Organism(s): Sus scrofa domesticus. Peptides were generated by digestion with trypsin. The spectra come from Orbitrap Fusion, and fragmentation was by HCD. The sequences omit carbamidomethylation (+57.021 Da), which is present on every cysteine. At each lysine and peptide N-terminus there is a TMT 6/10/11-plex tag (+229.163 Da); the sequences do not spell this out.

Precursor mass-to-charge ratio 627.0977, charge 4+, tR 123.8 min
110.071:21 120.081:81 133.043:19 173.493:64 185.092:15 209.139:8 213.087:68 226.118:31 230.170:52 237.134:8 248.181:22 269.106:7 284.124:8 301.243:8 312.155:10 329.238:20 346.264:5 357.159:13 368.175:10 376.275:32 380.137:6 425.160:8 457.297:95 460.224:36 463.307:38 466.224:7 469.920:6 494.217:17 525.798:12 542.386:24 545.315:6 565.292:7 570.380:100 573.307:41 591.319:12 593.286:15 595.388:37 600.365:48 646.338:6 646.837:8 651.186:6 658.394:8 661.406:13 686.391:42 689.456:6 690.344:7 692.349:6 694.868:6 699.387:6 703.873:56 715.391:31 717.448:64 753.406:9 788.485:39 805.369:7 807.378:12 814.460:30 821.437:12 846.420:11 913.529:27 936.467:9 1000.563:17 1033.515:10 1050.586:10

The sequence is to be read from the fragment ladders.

The precursor m/z of 627.0977 at charge 4+ translates to a neutral mass of 2504.362 Da.

y series, reading in from the C-terminus, initial value water plus a proton (19.018):
y1 376.275: +357.257 = K(+229.16)
y2 463.307: +87.032 = S
y3 600.365: +137.058 = H
y4 715.391: +115.026 = D
y5 814.460: +99.069 = V
y6 913.529: +99.069 = V
y7 1050.586: +137.057 = H
End of the y ladder to MH+: 1454.78 = residues not identified by this step

b-ion ladder, read starting at the N-terminus, from a single proton (1.007):
b1 329.238: +328.231 = V with the terminal +229.16
b2 457.297: +128.059 = Q
b3 570.380: +113.083 = L/I
b4 717.448: +147.068 = F
b5 788.485: +71.037 = A
b7 1000.563: +212.078 = a gap that could be D + P

b 1000.563 plus y 1050.586 differs from the neutral mass plus two protons by 455.23 = residues not identified by this step

These steps get as far as VQLFA[gap 212.078][gap 455.23]HVVDHSK, leaving the gaps open. I and L are not distinguished.

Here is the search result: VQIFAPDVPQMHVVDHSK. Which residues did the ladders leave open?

212.078 = PD (calculated 212.080)
455.23 = VPQM (calculated 455.220)
Calculated mass 2504.362 Da; observed 2504.362 Da.

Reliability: 99%
Assigned peaks:
| m/z | ion |
|---|---|
| 110.071 | immonium H |
| 120.081 | immonium F |
| 185.092 | int(PD-CO) |
| 209.139 | int(HV-CO) |
| 213.087 | int(PD) |
| 226.118 | int(PQ) |
| 230.170 | whole tag |
| 237.134 | int(HV) |
| 269.106 | int(MH) |
| 284.124 | int(APD) |
| 301.243 | a1+ |
| 312.155 | int(PDV) |
| 329.238 | b1+ |
| 357.159 | int(PQM) |
| 368.175 | int(MHV) |
| 376.275 | y1+ |
| 457.297 | b2+ |
| 463.307 | y2+ |
| 494.217 | int(PQMH) |
| 525.798 | y7++ |
| 542.386 | a3+ |
| 570.380 | b3+ |
| 591.319 | y8++ |
| 593.286 | int(PQMHV) |
| 600.365 | y3+ |
| 646.338 | y9-H2O++ |
| 646.837 | y9-NH3++ |
| 689.456 | a4+ |
| 692.349 | int(PQMHVV) |
| 694.868 | y10-H2O++ |
| 703.873 | y10++ |
| 715.391 | y4+ |
| 717.448 | b4+ |
| 753.406 | y11++ |
| 788.485 | b5+ |
| 814.460 | y5+ |
| 913.529 | y6+ |
| 1000.563 | b7+ |
| 1050.586 | y7+ |
Further peaks fit a co-eluting peptide: DDILCPDCGKDI, 3+, precursor 626.98. Ions: b2+ 460.224, b3+ 573.307, y4+ 661.406, b4+ 686.391, y5+ 821.437, b5+ 846.420, y6+ 936.467, y7+ 1033.515